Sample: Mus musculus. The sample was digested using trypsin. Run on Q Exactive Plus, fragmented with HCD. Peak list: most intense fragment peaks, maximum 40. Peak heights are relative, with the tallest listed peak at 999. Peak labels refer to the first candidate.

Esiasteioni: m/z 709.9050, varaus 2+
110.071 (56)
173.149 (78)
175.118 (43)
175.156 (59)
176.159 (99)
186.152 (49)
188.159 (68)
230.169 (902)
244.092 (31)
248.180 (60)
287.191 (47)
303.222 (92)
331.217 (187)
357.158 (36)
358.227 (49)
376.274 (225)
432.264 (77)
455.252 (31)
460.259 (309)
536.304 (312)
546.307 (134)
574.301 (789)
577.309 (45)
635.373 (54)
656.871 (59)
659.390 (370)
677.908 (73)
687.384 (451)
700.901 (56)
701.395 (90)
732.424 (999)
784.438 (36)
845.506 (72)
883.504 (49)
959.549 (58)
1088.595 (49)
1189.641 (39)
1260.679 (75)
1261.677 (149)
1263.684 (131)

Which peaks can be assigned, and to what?
376.274 → y1+ +K[+229.1629]
536.304 → y2+ +C[+57.0215]
635.373 → y3+ +V
732.424 → y4+ +P
845.506 → y5+ +I
959.549 → y6+ +N
1088.595 → y7+ +E
331.217 → b1+ +[+229.1629]-T
460.259 → b2+ +E
574.301 → b3+ +N
687.384 → b4+ +I
784.438 → b5+ +P
883.504 → b6+ +V
303.222 → a1+
432.264 → a2+
546.307 → a3+
659.390 → a4+
700.901 → p-H2O++
701.395 → p-NH3++
244.092 → int. EN
357.158 → int. PVC[+57.0215]
230.169 → intact tag

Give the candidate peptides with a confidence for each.
[+229.1629]-TENIPVC[+57.0215]K[+229.1629] [very strong]

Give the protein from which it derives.
DNA ligase 1 (Lig1, P37913), residues 197 to 204.

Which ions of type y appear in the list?
y1, y2, y3, y4, y5, y6 and y7.